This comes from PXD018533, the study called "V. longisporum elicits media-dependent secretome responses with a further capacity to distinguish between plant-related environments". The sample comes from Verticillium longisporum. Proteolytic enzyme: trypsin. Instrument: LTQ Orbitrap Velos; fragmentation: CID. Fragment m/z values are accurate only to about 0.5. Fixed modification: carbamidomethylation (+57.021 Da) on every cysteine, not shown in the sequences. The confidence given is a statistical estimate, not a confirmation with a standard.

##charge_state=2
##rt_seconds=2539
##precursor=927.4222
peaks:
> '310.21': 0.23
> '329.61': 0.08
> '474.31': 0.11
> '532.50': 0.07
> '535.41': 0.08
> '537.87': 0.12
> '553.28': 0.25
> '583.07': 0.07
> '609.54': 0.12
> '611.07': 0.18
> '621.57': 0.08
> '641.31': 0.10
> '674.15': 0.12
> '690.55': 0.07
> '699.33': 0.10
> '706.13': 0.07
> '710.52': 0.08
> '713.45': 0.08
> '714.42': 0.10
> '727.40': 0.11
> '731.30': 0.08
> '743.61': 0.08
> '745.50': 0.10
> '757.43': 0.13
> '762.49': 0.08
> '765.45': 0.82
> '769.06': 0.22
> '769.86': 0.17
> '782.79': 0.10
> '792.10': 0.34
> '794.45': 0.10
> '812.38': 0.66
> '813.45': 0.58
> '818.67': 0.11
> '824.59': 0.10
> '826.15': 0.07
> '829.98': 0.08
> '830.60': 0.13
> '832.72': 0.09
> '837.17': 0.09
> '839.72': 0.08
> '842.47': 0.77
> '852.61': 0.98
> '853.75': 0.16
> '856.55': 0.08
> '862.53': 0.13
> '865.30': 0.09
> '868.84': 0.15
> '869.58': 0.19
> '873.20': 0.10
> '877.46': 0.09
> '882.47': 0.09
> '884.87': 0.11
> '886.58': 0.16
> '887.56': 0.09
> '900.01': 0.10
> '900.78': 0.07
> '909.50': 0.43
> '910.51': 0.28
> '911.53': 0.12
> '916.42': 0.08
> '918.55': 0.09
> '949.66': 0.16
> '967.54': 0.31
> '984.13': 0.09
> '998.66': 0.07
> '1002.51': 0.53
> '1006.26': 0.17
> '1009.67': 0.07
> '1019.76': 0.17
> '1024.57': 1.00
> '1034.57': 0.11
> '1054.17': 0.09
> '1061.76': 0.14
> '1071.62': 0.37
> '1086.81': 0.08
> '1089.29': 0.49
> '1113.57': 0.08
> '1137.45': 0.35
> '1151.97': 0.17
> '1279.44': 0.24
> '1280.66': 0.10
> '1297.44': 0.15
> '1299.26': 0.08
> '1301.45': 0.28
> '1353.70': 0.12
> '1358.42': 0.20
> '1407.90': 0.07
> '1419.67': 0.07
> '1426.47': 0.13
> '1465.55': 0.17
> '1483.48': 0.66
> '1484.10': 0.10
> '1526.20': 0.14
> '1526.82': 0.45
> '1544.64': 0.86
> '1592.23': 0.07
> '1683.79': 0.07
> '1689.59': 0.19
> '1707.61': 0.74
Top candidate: AVTVGECLGDSPDGWYK - 0.99
Chemical formula: C81H120N20O28S
Precursor error: -0.2 ppm
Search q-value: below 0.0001
Stretches of unproven order: A1-V2, P12-D13
Marked peaks: 310.21 [y2], 535.41 [y4-H2O], 553.28 [y4], 699.33 [b7-H2O], 765.45 [y6], 792.10 [y14^2+], 812.38 [b8-H2O], 842.47 [y15^2+], 852.61 [y7], 853.75 [y7 iso1], 918.55 [prec-H2O^2+], 967.54 [y8], 1002.51 [b10], 1024.57 [y9], 1071.62 [b11-H2O], 1089.29 [b11], 1137.45 [y10], 1279.44 [y11-H2O], 1297.44 [y11], 1301.45 [b13], 1358.42 [b14], 1426.47 [y12], 1465.55 [y13-H2O], 1483.48 [y13], 1544.64 [b15], 1683.79 [y15], 1689.59 [b16-H2O], 1707.61 [b16]